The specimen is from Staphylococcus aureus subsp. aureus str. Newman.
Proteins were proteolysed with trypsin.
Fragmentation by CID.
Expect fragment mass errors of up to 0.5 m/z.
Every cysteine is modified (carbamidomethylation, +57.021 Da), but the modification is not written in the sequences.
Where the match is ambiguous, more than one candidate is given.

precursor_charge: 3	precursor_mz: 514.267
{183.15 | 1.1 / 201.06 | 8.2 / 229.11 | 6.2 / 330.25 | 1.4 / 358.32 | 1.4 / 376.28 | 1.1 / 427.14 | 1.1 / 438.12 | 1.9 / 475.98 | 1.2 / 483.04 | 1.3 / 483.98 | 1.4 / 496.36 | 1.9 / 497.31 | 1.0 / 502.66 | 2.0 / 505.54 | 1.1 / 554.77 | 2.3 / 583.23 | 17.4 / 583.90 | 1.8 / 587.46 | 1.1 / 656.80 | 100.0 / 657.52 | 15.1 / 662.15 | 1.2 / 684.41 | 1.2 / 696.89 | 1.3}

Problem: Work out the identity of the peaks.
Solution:
y11²⁺	656.80
y10²⁺	583.23
a2	201.06
b2	229.11
b10-H2O²⁺	554.77

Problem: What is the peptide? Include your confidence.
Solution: {"DLFEAIEK[Label:13C(6)15N(2)]GDYPK[Label:13C(6)15N(2)]": "99%"}